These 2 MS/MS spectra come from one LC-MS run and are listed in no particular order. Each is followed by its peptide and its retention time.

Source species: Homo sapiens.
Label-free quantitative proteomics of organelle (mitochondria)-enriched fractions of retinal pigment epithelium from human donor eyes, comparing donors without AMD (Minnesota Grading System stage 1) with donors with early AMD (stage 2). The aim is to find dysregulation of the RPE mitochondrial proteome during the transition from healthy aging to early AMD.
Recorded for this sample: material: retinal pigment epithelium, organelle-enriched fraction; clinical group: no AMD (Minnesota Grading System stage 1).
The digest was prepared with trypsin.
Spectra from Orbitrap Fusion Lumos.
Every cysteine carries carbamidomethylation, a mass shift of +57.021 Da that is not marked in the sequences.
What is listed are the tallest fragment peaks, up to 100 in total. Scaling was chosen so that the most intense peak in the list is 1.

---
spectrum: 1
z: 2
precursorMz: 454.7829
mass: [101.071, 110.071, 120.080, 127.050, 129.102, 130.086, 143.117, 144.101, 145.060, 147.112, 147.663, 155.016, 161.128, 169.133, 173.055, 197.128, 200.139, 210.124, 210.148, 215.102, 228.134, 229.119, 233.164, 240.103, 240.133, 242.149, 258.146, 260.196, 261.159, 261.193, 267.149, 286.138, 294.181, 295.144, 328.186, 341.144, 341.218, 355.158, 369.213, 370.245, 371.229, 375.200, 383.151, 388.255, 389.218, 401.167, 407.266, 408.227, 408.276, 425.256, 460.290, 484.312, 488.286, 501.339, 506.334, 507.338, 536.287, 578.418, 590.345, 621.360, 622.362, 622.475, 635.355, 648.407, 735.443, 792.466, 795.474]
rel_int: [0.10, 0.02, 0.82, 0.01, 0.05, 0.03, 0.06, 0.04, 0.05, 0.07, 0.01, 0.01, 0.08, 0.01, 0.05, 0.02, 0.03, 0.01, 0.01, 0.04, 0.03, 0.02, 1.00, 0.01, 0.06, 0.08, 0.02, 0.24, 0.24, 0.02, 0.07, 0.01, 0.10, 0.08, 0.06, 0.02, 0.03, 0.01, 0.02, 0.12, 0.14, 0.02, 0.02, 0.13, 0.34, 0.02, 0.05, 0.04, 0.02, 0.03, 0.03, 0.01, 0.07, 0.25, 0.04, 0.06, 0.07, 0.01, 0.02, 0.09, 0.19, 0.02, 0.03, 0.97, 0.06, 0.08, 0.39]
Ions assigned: {"147.11": "y_1", "260.20": "y_2", "501.34": "y_4", "648.41": "y_5", "261.16": "b_2", "408.23": "b_3", "536.29": "b_4", "129.10": "y_1-H2O", "130.09": "y_1-NH3", "484.31": "y_4-NH3", "233.16": "a_2", "242.15": "internal QL", "389.22": "internal LFQ", "101.07": "Q immonium", "120.08": "F immonium"}
Ranked matches:
#1 FLFQLLK [90%]
tR = 112.2 min

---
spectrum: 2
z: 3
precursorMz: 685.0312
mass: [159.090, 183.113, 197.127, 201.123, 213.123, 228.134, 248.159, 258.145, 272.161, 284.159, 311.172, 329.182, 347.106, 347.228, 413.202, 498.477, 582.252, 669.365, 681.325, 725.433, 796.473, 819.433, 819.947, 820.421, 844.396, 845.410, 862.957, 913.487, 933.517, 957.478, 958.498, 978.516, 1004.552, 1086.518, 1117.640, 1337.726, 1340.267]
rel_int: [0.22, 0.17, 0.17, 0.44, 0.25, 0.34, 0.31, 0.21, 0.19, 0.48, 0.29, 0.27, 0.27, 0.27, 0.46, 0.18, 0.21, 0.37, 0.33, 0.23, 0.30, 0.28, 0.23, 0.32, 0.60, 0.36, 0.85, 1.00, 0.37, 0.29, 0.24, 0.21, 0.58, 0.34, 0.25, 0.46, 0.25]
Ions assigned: {"248.16": "y_2", "347.23": "y_3", "725.43": "y_6", "796.47": "y_7", "933.52": "y_8", "1004.55": "y_9", "1117.64": "y_10", "1337.73": "y_12", "669.37": "y_12++", "819.43": "y_15++", "862.96": "y_16++", "913.49": "y_17++", "228.13": "b_3", "329.18": "b_4", "311.17": "b_4-H2O", "845.41": "b_17-NH3++", "183.11": "internal VT-H2O", "201.12": "internal VT", "258.15": "internal GVT"}
Ranked matches:
#1 AGVTSSNVGYLAHAIHQVTK [99%]
tR = 97.9 min